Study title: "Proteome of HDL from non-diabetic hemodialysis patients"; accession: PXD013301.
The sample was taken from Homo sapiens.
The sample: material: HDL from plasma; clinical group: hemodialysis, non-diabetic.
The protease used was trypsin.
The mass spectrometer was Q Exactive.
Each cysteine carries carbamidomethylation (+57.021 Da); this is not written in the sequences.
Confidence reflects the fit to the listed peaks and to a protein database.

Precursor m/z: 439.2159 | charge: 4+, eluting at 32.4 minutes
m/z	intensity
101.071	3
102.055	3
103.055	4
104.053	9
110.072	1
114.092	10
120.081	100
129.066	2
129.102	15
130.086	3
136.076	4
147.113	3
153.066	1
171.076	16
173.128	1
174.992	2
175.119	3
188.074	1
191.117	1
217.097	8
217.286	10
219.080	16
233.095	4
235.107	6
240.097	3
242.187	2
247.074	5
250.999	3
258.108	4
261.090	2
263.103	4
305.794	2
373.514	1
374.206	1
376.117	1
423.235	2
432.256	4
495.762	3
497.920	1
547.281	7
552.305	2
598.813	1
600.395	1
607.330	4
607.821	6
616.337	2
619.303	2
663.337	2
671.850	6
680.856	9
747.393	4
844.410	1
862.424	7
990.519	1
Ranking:
* FDMEQLKDSIDREK (confidence 0.99)
Modifications: none | Chemical formula: C74H120N20O27S | Theoretical neutral mass: 1752.8352 Da | Precursor error: -0.4 ppm | Species: Homo sapiens | Observed mass: 1752.834 Da | Residues the ladder does not order: F1-D2, S9-I10, R12-E13
What each peak is: Imm-F (120.081) | DM-CO internal (219.080) | y1-H2O (129.102) | Imm-M (104.053) | y11++ (680.856) | y4 (547.281) | y7 (862.424) | a2 (235.107) | y10-NH3++ (607.821) | y11-H2O++ (671.850) | DM internal (247.074) | y6 (747.393) | y10-H2O++ (607.330) | EQ internal (258.108) | b2 (263.103) | y3 (432.256) | ME-CO internal (233.095) | y1-NH3 (130.086) | y1 (147.113) | Imm-E (102.055) | Imm-Q (101.071) | EQ-H2O internal (240.097) | y8++ (495.762) | y9++ (552.305) | ME internal (261.090) | LK internal (242.187) | y10++ (616.337) | y8 (990.519) | y7-H2O (844.410) | DME internal (376.117) | y6++ (374.206) | y12+++ (497.920)